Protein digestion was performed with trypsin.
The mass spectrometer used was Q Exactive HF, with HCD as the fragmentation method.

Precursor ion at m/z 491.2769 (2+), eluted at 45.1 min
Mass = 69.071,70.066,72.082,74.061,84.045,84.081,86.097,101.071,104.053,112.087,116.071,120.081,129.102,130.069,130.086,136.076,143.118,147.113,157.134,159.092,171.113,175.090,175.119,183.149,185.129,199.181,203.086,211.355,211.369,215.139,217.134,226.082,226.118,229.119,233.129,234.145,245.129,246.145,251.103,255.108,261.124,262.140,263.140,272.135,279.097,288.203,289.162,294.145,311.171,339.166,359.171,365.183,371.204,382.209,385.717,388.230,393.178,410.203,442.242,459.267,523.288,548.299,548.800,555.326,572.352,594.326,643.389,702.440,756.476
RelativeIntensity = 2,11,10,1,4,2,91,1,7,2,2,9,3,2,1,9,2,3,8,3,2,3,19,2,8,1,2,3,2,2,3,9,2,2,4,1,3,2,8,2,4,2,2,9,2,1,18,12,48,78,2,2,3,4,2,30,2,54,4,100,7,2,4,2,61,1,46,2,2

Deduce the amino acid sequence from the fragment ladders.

Precursor record: m/z 491.2769 | charge 2+ | neutral mass 980.539 Da.

y ladder as read from the C-terminus, with water plus a proton (19.018) as the base:
y1 175.119: +156.101 = R
y2 289.162: +114.043 = N
y3 388.230: +99.068 = V
y4 459.267: +71.037 = A
y5 572.352: +113.085 = L/I
y6 643.389: +71.037 = A
y7 756.476: +113.087 = L/I
Taking the last y ion from MH+ leaves 225.07 = a gap (residues unknown)

b ladder, starting at 1.007 for a proton, read from the N-terminus:
b(n) 226.082: +225.075 = a gap (residues unknown)
b(n) 339.166: +113.084 = L/I
b(n) 410.203: +71.037 = A
b(n) 523.288: +113.085 = L/I
b(n) 594.326: +71.038 = A
Beyond the last b ion, up to the whole peptide (MH+, less water): 369.21 = a gap (residues unknown)

So far the sequence reads <225.075>LALAVNR, with masses in place of the unread parts. L = Leu or Ile.

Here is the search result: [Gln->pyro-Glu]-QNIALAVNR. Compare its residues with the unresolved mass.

225.075 Da is [Gln->pyro-Glu]-QN, whose residues add up to 225.075.
Peptide mass: 980.540 Da (calculated).

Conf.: 99%
Assigned peaks: 72.08 V immonium, 84.05 a1, 86.10 L/I immonium, 101.07 Q immonium, 112.09 R-NH3 immonium, 143.12 internal AV-CO, 157.13 internal IA-CO, 171.11 internal AV, 175.12 y1, 185.13 internal IA, 226.08 b2, 272.14 y2-NH3, 289.16 y2, 311.17 a3, 339.17 b3, 371.20 y3-NH3, 382.21 a4, 388.23 y3, 393.18 b4-NH3, 410.20 b4, 442.24 y4-NH3, 459.27 y4, 523.29 b5, 555.33 y5-NH3, 572.35 y5, 594.33 b6, 643.39 y6, 756.48 y7